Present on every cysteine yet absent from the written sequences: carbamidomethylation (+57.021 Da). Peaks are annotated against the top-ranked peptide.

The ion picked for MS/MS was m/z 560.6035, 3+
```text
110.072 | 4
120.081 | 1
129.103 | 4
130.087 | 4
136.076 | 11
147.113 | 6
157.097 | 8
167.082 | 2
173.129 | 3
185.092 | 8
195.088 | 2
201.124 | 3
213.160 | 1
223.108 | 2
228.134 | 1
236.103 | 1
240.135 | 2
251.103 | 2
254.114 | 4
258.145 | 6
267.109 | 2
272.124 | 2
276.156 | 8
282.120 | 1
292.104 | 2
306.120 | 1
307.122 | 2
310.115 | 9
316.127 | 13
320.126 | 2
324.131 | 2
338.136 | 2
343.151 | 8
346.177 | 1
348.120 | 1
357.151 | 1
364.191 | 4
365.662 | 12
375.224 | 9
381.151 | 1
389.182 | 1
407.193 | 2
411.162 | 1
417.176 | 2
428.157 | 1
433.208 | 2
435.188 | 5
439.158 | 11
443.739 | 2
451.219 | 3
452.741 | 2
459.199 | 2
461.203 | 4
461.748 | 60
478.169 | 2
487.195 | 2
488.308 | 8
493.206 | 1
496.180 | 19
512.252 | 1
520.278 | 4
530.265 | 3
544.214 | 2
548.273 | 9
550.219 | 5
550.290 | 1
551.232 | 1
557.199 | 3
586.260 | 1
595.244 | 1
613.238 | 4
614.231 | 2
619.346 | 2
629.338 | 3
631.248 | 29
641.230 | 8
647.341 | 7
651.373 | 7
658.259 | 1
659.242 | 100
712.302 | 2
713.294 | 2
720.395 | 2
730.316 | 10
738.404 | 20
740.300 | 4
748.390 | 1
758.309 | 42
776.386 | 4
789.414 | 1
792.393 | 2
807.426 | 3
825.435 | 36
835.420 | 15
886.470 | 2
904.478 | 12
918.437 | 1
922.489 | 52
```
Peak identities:
immonium H 110.072
y1-H2O 129.103
y1-NH3 130.087
immonium Y 136.076
y1 147.113
PS-CO internal 157.097
PS-H2O internal 167.082
PS internal 185.092
GH internal 195.088
LV internal 213.160
SY-CO internal 223.108
SY internal 251.103
PSS-H2O internal 254.114
y2-H2O 258.145
HE internal 267.109
PSS internal 272.124
y2 276.156
a3 282.120
b3-H2O 292.104
GHE-H2O internal 306.120
b3 310.115
SSY-H2O internal 320.126
GHE internal 324.131
SSY internal 338.136
y3 375.224
GHEG internal 381.151
a4 411.162
PSSY internal 435.188
b4 439.158
SSYL internal 451.219
y8-H2O++ 452.741
y8++ 461.748
b5-H2O 478.169
HEGY internal 487.195
y4 488.308
b5 496.180
PSSYL internal 548.273
a6 631.248
b6-H2O 641.230
PSSYLV internal 647.341
y5 651.373
b6 659.242
y6-H2O 720.395
a7 730.316
y6 738.404
b7-H2O 740.300
b7 758.309
y7-H2O 807.426
y7 825.435
y8-H2O 904.478
y8 922.489
Putative peptide: N[Deamidated]GHEGYVPSSYLVEK
How sure: 0.99
Could also be: none found
Mods: deamidation on N1
Molecular formula: C75H110N18O26
Monoisotopic mass: 1678.7839 Da
Mass error: +2.9 ppm
Protein's organism: Homo sapiens
Precursor neutral mass: 1678.789 Da
Stretches of unproven order: N1-H3

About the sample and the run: Source organism: Homo sapiens. Protease: trypsin. Frag. method: HCD.